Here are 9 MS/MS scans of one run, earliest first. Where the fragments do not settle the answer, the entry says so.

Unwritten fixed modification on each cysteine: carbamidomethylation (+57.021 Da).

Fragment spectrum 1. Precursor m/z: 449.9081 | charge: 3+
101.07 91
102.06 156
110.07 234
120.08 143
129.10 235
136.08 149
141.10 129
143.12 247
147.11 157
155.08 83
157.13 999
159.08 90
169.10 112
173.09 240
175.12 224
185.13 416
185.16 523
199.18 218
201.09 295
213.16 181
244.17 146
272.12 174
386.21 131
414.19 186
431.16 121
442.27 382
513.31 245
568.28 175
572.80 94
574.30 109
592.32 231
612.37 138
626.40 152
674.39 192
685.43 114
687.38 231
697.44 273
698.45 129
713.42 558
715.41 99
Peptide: IVPAM[Oxidation]DLPNHPK
Estimated confidence: 90%
Chemical formula: C60H98N16O17S
Share of listed intensity explained: 21%
Bond coverage: 4 of 11
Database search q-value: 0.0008
Observed mass: 1346.702 Da
Identified fragments:
185.16  a2
129.10  y1-H2O
110.07  immonium H
592.32  y5
213.16  b2
568.28  y10++
147.11  y1
244.17  y2
Apparently also in the isolation window: AEALAPAVR, charge 2, m/z 449.26; its peaks: y1 175.12, b2 201.09, b3 272.12, y4 442.27, y5 513.31, y6 626.40, y7 697.44

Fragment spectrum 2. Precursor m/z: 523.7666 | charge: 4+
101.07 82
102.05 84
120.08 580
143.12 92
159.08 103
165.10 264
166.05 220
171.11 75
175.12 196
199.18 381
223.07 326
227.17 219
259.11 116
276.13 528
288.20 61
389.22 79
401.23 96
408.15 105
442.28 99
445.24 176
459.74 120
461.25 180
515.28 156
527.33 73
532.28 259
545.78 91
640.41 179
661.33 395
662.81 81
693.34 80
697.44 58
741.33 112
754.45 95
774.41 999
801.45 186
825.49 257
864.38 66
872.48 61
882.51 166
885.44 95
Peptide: IIVAGGQESM[Oxidation]SMAPHAAHLR
Estimated confidence: 80%
Lower-ranked matches: IIVAGGQESMSM[Oxidation]APHAAHLR (5%)
Observed mass: 2091.037 Da
Identified fragments (first sequence):
199.18  a2
227.17  b2
175.12  y1
801.45  y7
401.23  y7++
545.78  y10++
102.05  immonium E
101.07  immonium Q
662.81  y12++
872.48  y8
288.20  y2
Apparently also in the isolation window: RAVTVLGGAGM[Oxidation], charge 2, m/z 524.29; its peaks: y1 166.05, y2 223.07, y5 408.15, b5 527.33, b6 640.41, b8 754.45, b9 825.49, b10 882.51

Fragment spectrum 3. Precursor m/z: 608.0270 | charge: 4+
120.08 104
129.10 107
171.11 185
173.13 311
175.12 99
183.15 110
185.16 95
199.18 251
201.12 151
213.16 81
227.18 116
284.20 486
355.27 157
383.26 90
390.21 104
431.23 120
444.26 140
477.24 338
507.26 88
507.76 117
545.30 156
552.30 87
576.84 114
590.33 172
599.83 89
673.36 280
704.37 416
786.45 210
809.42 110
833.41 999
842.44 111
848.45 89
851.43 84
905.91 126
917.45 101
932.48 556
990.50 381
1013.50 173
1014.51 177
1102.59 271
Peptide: NFM[Oxidation]PLPDFGGHHPDPNPVHCK
Estimated confidence: 60%
Observed mass: 2428.079 Da
Identified fragments:
905.91  y16++
129.10  y1-H2O
120.08  immonium F
851.43  y7
Apparently also in the isolation window: LLGM[Oxidation]IQTPATR, charge 2, m/z 608.84; its peaks: y1 175.12, b2 227.18, b3 284.20, b4 431.23, y5 545.30, y6 673.36, y7 786.45, y9 990.50

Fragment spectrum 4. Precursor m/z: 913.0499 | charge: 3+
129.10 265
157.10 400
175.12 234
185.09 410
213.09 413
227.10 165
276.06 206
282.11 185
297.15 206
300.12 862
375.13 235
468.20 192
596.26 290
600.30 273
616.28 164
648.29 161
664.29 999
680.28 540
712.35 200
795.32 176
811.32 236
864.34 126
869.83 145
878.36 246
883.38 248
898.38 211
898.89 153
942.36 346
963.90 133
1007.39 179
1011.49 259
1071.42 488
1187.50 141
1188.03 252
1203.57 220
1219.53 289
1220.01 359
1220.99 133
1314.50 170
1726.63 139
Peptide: SPDPAQSEAKPEADGWEMM[Oxidation]PGM[Oxidation]MGR
Estimated confidence: 35%
Lower-ranked matches: SPDPAQSEAKPEADGWEMM[Oxidation]PGMM[Oxidation]GR (20%); SPDPAQSEAKPEADGWEMMPGM[Oxidation]M[Oxidation]GR (20%); SPDPAQSEAKPEADGWEM[Oxidation]MPGM[Oxidation]MGR (15%)
Observed mass: 2736.128 Da
Identified fragments (first sequence):
664.29  y6
300.12  b3
1071.42  y9
213.09  internal PD
185.09  b2
157.10  a2
942.36  y8
596.26  b6
1219.53  y22++
1011.49  b10
883.38  b9
811.32  y7
175.12  y1
898.38  b17++
297.15  internal PAQ
468.20  b5
282.11  b3-H2O
795.32  b8-NH3
1314.50  y11
227.10  internal PE
1187.50  y22-CH4SO++
963.90  b18++

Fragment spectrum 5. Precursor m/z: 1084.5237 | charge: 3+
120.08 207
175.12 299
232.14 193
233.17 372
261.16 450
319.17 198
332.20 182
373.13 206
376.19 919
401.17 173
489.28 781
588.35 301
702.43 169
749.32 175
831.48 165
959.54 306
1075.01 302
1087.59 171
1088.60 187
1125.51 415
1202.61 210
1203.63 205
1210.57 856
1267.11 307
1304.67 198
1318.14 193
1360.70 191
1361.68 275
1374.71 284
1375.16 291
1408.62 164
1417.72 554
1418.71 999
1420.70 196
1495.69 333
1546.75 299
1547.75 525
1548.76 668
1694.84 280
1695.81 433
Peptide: LFATANTIGLGDTTGLYHGTQQINQAQM[Oxidation]DR
Estimated confidence: 60%
Observed mass: 3250.549 Da
Identified fragments:
1210.57  y22++
261.16  b2
1125.51  y20++
233.17  a2
1267.11  y23++
175.12  y1
120.08  immonium F
332.20  b3

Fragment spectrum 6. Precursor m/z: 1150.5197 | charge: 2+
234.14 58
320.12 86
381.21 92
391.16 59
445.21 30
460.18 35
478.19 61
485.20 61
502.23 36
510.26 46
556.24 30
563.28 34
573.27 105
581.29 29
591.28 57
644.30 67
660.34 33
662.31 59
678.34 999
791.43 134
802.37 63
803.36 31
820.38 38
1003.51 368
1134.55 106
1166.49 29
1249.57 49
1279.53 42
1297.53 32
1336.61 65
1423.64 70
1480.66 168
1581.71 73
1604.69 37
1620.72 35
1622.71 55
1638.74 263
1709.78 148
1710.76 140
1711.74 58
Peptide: GFDASLAGTGSSDMPDIPAEFSK
Estimated confidence: 99%
Chemical formula: C99H150N24O37S
Share of listed intensity explained: 87%
Bond coverage: 18 of 22
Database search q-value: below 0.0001
Observed mass: 2299.025 Da
Identified fragments:
678.34  y6
1003.51  y9
1638.74  y16
1480.66  y14
791.43  y7
1134.55  y10
573.27  b6-H2O
381.21  y3
320.12  b3
1581.71  y15
1423.64  y13
644.30  b7-H2O
1336.61  y12
802.37  b9-H2O
478.19  b5
662.31  b7
391.16  b4
234.14  y2
591.28  b6
1622.71  b17
1249.57  y11
510.26  y4
1279.53  b14-H2O
820.38  b9
1604.69  b17-H2O
1620.72  y16-H2O
460.18  b5-H2O
563.28  y5-H2O
660.34  y6-H2O
1297.53  b14
445.21  internal PAEF
581.29  y5
1166.49  b13

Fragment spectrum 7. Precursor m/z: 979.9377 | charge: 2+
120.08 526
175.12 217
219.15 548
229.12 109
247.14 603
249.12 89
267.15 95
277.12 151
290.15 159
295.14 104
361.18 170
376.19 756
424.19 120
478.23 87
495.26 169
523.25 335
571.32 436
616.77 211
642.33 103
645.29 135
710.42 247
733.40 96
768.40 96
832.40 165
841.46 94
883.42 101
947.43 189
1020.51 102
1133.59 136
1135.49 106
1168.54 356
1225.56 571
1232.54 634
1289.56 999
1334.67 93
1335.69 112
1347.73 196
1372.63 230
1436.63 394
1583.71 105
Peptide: FVEFFGPGMDNM[Oxidation]PLADR
Estimated confidence: 99%
Chemical formula: C88H127N21O26S2
Share of listed intensity explained: 88%
Bond coverage: 12 of 16
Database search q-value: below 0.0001
Observed mass: 1957.861 Da
Identified fragments:
1289.56  y12
376.19  b3
1232.54  y11
247.14  b2
1225.56  y12-CH4SO
219.15  a2
120.08  immonium F
571.32  y5
1436.63  y13
1168.54  y11-CH4SO
523.25  b4
1372.63  y13-CH4SO
175.12  y1
616.77  y11++
947.43  y8
361.18  y3
495.26  a4
832.40  y7
290.15  y2
277.12  internal EF
645.29  y12++
424.19  internal EFF
229.12  internal VE
1135.49  y10
1583.71  y14
295.14  internal FF
883.42  y8-CH4SO
768.40  y7-CH4SO
267.15  internal FF-CO
249.12  internal EF-CO

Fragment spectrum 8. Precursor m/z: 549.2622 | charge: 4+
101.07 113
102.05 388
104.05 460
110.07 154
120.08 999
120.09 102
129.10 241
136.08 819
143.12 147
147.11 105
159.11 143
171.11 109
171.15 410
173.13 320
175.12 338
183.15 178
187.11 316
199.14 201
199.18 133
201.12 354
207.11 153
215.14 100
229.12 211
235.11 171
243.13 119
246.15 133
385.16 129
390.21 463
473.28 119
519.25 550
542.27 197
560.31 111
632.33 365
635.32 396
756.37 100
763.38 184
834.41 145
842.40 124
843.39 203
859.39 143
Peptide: MKDLNAADIEGAMAMIEGSAR
Estimated confidence: 90%
Chemical formula: C89H152N26O32S3
Share of listed intensity explained: 31%
Bond coverage: 8 of 20
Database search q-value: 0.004
Observed mass: 2193.020 Da
Identified fragments:
519.25  y5
390.21  y4
104.05  immonium M
102.05  immonium E
632.33  y6
175.12  y1
763.38  y7
834.41  y8
859.39  b8
246.15  y2

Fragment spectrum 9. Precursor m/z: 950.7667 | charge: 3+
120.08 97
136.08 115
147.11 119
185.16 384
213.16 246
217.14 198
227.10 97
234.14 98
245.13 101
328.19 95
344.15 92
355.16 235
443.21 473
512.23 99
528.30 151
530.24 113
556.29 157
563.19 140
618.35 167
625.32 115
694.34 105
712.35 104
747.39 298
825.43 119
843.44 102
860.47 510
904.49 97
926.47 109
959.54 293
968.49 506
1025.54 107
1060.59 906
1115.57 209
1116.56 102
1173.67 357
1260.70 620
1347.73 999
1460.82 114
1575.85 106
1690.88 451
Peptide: CNSSNPEQLSTPEQYFPMVSM[Oxidation]LFK
Estimated confidence: 40%
Lower-ranked matches: CNSSNPEQLSTPEQYFPM[Oxidation]VSMLFK (20%)
Observed mass: 2849.278 Da
Identified fragments (first sequence):
968.49  y8
1115.57  y9
563.19  b5
147.11  y1
136.08  immonium Y
904.49  y8-CH4SO
120.08  immonium F

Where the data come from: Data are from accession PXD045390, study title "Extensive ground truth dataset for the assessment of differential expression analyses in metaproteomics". Protease used: trypsin. These are HCD spectra acquired on Orbitrap Exploris 480.